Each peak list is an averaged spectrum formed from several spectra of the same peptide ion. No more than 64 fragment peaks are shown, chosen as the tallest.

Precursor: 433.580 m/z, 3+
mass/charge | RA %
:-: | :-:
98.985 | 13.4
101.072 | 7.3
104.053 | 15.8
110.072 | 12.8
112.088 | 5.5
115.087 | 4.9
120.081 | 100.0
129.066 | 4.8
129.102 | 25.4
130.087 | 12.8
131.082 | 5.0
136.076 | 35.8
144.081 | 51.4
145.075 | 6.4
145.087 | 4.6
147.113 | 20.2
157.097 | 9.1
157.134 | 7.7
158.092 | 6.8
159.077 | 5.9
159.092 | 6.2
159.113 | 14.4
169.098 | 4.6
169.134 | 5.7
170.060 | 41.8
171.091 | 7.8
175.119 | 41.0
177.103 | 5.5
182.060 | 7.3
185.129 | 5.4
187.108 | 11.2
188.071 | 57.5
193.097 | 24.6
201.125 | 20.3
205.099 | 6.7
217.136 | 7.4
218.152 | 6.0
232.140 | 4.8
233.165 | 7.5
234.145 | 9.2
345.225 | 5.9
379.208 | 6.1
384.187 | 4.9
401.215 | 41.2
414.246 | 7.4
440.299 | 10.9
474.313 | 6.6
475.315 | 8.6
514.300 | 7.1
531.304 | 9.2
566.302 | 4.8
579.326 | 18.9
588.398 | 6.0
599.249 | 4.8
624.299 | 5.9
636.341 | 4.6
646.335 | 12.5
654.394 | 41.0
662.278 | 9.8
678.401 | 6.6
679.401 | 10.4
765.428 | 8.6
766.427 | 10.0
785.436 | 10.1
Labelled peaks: 175.119 y1; 401.215 y3; 514.300 y4; 440.299 b4; 654.394 b6; 785.436 b7; 158.092 y1-NH3; 384.187 y3-NH3; 104.053 immonium M; 112.088 immonium R-NH3
Likeliest peptide: RIIGVDMLPER, secure, 99%
Chemical formula: C56H99N17O16S
Matched intensity: 20%
Cleavages seen: 5 of 10
Protein match: Uncharacterized zinc-type alcohol dehydrogenase-like protein YphC (yphC, P77360)
Residues: 201-211
Organism: Escherichia coli
Residues whose order the peaks leave open: R1-G4, V5-D6, P9-E10

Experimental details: Sample organism: Escherichia coli. The fragmentation method was HCD.